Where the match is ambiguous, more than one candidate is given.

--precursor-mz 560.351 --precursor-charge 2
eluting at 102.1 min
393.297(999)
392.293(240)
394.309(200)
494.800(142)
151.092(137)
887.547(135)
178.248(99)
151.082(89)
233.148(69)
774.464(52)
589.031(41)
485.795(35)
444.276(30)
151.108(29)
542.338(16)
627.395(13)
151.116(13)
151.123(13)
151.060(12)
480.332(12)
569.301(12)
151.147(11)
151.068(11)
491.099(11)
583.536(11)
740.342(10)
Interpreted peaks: y2 +TL at 233.15, b4 at 480.33, b5 +F at 627.40, b6 +F at 774.46, b7 +I at 887.55, b7(2+) at 444.28, b8(2+) +T at 494.80, b8-18(2+) at 485.80
Best match: RPLLFFITL
Posterior probability: 99%
Molecular formula: C57H90N12O11
Measured neutral mass: 1118.687 Da

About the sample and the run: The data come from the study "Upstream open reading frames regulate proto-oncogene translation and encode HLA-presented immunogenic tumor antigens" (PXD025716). The sample material stems from Homo sapiens. Recorded for this sample: material: CD34-enriched hematopoietic progenitor cells from mobilized blood; clinical group: benign (no hematological malignancy); extract: HLA class I peptides (W6/32 immunoaffinity); method: nano-LC-MS/MS, Orbitrap Fusion Lumos, CID, positive. Enzyme field: none; sample not digested. Fragmented using CID.